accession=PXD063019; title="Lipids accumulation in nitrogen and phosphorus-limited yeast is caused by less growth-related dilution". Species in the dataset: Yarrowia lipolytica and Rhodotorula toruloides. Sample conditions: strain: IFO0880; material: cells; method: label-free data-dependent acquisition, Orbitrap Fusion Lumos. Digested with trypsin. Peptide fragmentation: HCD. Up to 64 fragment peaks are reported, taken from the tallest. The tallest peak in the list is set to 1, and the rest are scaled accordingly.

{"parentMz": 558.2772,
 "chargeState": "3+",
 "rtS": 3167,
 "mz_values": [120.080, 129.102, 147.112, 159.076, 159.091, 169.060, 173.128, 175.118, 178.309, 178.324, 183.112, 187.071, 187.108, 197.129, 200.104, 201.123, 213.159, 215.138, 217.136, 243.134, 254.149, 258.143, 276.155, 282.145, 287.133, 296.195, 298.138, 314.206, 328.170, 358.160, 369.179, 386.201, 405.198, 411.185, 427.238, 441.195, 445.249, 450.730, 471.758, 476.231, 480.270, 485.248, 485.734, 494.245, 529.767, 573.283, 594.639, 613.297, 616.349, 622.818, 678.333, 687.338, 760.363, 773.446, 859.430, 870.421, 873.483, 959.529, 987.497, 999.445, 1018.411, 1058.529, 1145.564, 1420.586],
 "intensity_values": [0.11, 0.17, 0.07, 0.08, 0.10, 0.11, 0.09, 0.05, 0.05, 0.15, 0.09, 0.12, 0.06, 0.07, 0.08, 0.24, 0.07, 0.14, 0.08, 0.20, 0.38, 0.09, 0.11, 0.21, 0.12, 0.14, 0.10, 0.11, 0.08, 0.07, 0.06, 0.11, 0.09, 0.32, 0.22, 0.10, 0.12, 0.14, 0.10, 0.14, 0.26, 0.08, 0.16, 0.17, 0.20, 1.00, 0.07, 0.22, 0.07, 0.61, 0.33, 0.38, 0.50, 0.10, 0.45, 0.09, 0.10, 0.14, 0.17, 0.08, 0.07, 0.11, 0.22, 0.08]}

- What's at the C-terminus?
  Lysine, symbol K.

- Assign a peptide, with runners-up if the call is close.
  1. EGIEVSAQVFHAEEK [99%]

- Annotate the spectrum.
  immonium F = 120.080, y1-18 = 129.102, y1 = 147.112, a2 = 159.076, b2-18 = 169.060, b2 = 187.071, internal VS = 187.108, internal AQ = 200.104, internal IE-28 = 215.138, internal IE = 243.134, y2-18 = 258.143, y2 = 276.155, b3-18 = 282.145, internal SAQ = 287.133, internal VSAQ = 386.201, y3 = 405.198, b4-18 = 411.185, y4 = 476.231, y8-18^2+ = 485.248, y8-17^2+ = 485.734, y8^2+ = 494.245, y9^2+ = 529.767, y10^2+ = 573.283, y5 = 613.297, y11^2+ = 622.818, y12-18^2+ = 678.333, y12^2+ = 687.338, y6 = 760.363, y7 = 859.430, y8 = 987.497, y9 = 1058.529, y10 = 1145.564

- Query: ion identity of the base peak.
  The peak at m/z 573.283 comes from y10^2+, that is, the last 10 residues (SAQVFHAEEK), charge 2+.

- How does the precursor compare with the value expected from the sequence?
  Error in ppm: -0.4 (calculated m/z 558.2774).

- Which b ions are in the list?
  b2.

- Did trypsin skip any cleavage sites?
  The peptide contains none.